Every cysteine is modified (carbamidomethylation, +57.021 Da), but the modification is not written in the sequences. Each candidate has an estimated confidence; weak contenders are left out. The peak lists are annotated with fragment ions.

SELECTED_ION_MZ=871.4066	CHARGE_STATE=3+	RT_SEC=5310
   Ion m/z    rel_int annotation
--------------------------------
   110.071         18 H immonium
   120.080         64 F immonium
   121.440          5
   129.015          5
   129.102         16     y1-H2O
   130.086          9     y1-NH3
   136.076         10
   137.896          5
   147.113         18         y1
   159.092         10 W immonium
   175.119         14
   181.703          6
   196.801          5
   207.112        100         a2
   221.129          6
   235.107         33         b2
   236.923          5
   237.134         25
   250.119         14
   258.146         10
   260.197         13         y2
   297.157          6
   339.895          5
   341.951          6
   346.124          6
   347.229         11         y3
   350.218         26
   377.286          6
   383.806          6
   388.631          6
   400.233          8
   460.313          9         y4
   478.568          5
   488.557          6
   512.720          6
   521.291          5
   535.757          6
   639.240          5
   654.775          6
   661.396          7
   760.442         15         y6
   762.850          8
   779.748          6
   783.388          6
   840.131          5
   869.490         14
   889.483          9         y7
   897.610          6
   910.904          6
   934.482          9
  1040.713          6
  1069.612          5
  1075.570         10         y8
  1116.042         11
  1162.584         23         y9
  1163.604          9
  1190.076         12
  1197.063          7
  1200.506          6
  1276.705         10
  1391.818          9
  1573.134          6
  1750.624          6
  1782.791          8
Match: SFFTDDDKQDHLSWEWNLSIK at M+1
Match probability: 0.85
PTMs: none | Chemical formula: C119H167N29O38 | Intensity explained: 48% | Cleavages seen: 9 of 20 | Species: Homo sapiens | Measured neutral mass: 2611.198 Da (M+1 peak) | Order not shown by the fragments: S1-F2, F3-L12, W16-N17

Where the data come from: Source species: Homo sapiens. Sample conditions: clinical group: histologically normal; time: adult; material: platelets; extract: SDS-PAGE gel protein fractionation; method: gel fractionation, LTQ Orbitrap Elite; fraction: 17. Proteins were cut into peptides with trypsin. The fragments were produced by HCD.